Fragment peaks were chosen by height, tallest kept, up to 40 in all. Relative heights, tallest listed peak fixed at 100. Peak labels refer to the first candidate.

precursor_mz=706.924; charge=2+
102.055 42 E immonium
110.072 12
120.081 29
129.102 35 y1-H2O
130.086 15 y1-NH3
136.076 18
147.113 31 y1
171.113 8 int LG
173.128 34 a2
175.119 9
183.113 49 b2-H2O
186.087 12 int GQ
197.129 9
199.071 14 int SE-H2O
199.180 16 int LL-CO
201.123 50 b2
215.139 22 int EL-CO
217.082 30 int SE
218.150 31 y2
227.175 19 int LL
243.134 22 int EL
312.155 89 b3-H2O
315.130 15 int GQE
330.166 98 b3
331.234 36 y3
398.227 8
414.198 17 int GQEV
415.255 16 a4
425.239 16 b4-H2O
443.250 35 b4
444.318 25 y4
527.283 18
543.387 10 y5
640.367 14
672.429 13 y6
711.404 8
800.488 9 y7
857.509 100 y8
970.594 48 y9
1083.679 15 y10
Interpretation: LSELLGQEVILAK
Match confidence: 99%
PTMs: none
Chemical formula: C64H113N15O20
Cleavages seen: 11 of 12
Organism: Thermoclostridium stercorarium
Order not shown by the fragments: L1-S2

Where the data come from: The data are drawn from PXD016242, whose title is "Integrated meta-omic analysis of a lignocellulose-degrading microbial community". Sample conditions: organism: SEM1b microbial consortium (Ruminiclostridium thermocellum, Coprothermobacter proteolyticus, Methanothermobacter thermautotrophicus and others); material: cells from culture; medium: spruce cellulose medium; time: 23 h. Digest: trypsin. Acquisition details: instrument Q Exactive, fragmentation HCD.